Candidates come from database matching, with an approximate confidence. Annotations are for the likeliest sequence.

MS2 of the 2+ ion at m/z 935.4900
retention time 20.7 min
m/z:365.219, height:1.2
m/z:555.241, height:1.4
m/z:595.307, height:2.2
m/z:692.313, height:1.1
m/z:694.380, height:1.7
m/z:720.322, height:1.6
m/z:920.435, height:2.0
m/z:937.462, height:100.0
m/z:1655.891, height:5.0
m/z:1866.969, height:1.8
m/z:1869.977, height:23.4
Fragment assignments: precursor = 1869.98
Sequence: TLPEC(cam)SKLPNNVLQEK
Reliability: 0.60

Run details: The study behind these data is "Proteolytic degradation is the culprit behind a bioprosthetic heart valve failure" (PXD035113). Organism: Homo sapiens. Protease used: trypsin. Spectra were acquired on maXis.